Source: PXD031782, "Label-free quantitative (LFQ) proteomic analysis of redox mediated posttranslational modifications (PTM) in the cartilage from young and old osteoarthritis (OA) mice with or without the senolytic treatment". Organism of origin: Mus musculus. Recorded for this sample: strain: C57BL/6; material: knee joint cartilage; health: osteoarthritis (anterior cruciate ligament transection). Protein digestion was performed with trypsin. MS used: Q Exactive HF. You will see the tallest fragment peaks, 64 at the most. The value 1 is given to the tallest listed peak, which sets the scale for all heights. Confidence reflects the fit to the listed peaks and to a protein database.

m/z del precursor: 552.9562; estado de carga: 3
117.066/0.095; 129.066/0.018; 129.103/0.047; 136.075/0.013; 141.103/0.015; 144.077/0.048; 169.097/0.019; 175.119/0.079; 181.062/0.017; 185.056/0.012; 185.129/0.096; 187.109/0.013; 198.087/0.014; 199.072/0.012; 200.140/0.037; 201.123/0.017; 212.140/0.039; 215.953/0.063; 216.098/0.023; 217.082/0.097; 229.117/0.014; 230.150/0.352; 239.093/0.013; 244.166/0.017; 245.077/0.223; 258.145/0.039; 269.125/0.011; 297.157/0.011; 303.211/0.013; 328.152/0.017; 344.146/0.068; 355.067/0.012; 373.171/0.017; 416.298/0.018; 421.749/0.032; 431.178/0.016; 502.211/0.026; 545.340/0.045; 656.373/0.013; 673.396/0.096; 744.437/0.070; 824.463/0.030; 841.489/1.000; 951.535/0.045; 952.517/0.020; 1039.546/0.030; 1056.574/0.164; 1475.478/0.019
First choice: [Carbamidomethyl]-SLDEVSQPAQELKR
Certainty: 75%
Fragment ions:
117.066 → a1
141.103 → int. PA-CO
169.097 → int. PA
175.119 → y1
187.109 → int. VS
198.087 → int. SQ-H2O
200.140 → y3-NH3 2+
201.123 → int. LD-CO
216.098 → int. SQ
217.082 → int. DE-CO
229.117 → int. LD
230.150 → a2
245.077 → int. DE
258.145 → b2
297.157 → int. QPA
303.211 → y2
344.146 → int. DEV
373.171 → b3
416.298 → y3
431.178 → int. DEVS
502.211 → b4
545.340 → y4
656.373 → y5-NH3
673.396 → y5
744.437 → y6
824.463 → y7-NH3
841.489 → y7
951.535 → y8-H2O
952.517 → y8-NH3
1039.546 → y9-NH3
1056.574 → y9